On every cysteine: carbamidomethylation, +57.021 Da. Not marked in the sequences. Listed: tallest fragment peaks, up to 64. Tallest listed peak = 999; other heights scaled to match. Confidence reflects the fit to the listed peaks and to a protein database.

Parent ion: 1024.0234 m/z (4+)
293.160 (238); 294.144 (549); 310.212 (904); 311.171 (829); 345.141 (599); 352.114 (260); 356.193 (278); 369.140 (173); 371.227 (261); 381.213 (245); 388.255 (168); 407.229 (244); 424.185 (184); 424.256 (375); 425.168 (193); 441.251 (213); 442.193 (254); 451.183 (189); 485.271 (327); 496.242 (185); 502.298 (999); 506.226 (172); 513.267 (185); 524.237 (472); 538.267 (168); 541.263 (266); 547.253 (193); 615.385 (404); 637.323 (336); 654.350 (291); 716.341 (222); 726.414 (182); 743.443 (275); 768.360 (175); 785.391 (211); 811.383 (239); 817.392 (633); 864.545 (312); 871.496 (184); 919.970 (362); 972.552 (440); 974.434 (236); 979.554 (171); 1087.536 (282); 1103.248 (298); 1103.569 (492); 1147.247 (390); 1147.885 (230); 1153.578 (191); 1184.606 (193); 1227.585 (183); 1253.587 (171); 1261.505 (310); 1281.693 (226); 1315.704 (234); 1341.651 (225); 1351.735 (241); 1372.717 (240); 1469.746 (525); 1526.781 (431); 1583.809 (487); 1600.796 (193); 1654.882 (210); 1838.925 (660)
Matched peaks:
m/z 388.26: y3
m/z 502.30: y4
m/z 615.39: y5
m/z 743.44: y6
m/z 871.50: y7
m/z 972.55: y8
m/z 1315.70: y12
m/z 1372.72: y13
m/z 1526.78: y15
m/z 1583.81: y16
m/z 1654.88: y17
m/z 1838.93: y19
m/z 919.97: y19 2+
m/z 1103.57: y33 3+
m/z 1147.25: y34 3+
m/z 345.14: b3
m/z 442.19: b4
m/z 541.26: b5
m/z 654.35: b6
m/z 785.39: b7
m/z 371.23: y3-NH3
m/z 485.27: y4-NH3
m/z 726.41: y6-NH3
m/z 1184.61: y10-NH3
m/z 424.19: b4-H2O
m/z 425.17: b4-NH3
m/z 524.24: b5-NH3
m/z 637.32: b6-NH3
m/z 768.36: b7-NH3
m/z 513.27: a5
m/z 310.21: int. PVL
m/z 311.17: int. NPV
m/z 356.19: int. QIN
m/z 424.26: int. NPVL
m/z 441.25: int. PVLM
Hits:
  TENPVLMGM[+15.9949]SSQNGQLRGPLKPSAGPGGGGTQTQQINQLK: 85%
  anything else: 15%
PTMs: oxidation on M9
Calculated monoisotopic mass: 4092.0481 Da
Precursor error: +4.0 ppm
Matched intensity: 63%
Species: Xenopus laevis
Observed mass: 4092.064 Da
Order not fixed by the main ion series: T1-N3, G8-K21, P22-S23, P26-G27, G29-Q32, Q38-K40

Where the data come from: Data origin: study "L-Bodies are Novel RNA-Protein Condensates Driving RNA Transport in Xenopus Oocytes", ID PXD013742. The biological material was derived from Xenopus laevis. Conditions of this sample: material: oocyte lysate, cross-linked, size-exclusion void-volume fractions; time: stage II oocyte. The peptides result from digestion with trypsin. Note that the instrument was Q Exactive.